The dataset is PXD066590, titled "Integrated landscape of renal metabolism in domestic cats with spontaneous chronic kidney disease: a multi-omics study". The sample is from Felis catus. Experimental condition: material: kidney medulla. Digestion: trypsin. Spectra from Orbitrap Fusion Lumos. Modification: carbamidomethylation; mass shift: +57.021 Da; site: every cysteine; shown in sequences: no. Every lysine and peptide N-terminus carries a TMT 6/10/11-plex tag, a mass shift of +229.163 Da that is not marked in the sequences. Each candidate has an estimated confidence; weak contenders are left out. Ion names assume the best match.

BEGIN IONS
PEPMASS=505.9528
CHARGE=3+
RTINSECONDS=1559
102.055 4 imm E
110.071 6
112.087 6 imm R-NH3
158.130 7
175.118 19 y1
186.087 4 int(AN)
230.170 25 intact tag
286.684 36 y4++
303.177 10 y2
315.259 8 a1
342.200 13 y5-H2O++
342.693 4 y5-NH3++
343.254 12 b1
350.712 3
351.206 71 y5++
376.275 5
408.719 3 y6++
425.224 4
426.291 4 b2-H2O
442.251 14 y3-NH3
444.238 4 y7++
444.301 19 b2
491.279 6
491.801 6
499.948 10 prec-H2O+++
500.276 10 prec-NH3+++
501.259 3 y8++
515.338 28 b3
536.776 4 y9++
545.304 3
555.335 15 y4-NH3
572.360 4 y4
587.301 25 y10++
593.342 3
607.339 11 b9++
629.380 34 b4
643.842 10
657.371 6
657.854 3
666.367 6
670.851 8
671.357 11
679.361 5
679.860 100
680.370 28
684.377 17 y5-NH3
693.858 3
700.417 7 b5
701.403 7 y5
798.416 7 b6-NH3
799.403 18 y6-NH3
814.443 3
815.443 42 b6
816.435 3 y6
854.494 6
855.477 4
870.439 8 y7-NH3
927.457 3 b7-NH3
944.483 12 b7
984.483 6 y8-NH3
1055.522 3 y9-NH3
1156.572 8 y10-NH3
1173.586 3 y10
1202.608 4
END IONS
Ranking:
  ITANADELRQR, confident, 99%
Modified residues: only the fixed ones; Chemical formula: C60[13C]4H111N20[15N]O21; Calculated monoisotopic mass: 1514.8368 Da; Precursor error: -0.1 ppm; Intensity explained: 70%; Cleavages seen: 9 of 10; Source protein: Apolipoprotein A-IV (APOA4, M3W955); Location: 256-266; Taxon: Felis catus; Observed mass: 1514.837 Da; Residues whose order the peaks leave open: L8-R9